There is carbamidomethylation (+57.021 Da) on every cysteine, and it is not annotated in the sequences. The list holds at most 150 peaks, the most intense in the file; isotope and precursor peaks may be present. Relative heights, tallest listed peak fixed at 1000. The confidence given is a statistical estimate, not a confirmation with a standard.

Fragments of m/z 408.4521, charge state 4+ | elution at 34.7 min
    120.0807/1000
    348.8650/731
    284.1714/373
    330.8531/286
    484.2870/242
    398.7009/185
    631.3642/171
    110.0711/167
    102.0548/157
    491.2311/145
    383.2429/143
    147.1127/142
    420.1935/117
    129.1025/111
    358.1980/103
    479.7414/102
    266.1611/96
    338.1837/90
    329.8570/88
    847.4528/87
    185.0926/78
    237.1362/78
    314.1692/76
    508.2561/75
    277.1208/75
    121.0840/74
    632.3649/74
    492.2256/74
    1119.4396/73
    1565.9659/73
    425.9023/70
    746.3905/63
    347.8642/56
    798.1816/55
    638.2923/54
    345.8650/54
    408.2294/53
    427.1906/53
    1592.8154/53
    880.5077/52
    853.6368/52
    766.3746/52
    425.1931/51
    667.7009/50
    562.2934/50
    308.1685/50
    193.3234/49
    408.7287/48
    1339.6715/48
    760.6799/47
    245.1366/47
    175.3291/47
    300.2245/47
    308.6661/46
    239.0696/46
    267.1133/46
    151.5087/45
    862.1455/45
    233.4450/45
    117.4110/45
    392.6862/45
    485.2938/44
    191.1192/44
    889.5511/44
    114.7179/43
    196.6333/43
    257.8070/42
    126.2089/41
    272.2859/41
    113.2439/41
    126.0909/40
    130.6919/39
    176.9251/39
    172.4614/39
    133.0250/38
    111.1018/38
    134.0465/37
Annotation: 147.1127 = y1, 284.1714 = y2, 383.2429 = y3, 484.2870 = y4, 631.3642 = y5, 746.3905 = y6, 308.1685 = b2, 508.2561 = b4, 392.6862 = b6^2, 129.1025 = y1-H2O, 266.1611 = y2-H2O, 479.7414 = y8-H2O^2, 420.1935 = b3-NH3, 491.2311 = b4-NH3, 638.2923 = b5-NH3, 237.1362 = int(VH), 277.1208 = int(FE), 338.1837 = int(TVH), 102.0548 = imm E, 110.0711 = imm H, 120.0807 = imm F, 121.0840 = imm F 13C, 485.2938 = y4 13C, 632.3649 = y5 13C
Top candidate: [Acetyl]-KHEAFETDFTVHK
Reliability: 0.99
Close rivals: n/a
Mods: acetylation on the N-terminus; Molecular formula: C74H107N19O23; Error: +0.4 ppm; Backbone bonds with an ion: 9 of 12; Protein match: Spectrin alpha chain, non-erythrocytic 1 (SPTAN1, Q13813); Protein positions: 1911-1923; Precursor neutral mass: 1629.779 Da

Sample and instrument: The sample was prepared from Homo sapiens. Proteins were subjected to digestion with trypsin. Method used for fragmentation: HCD.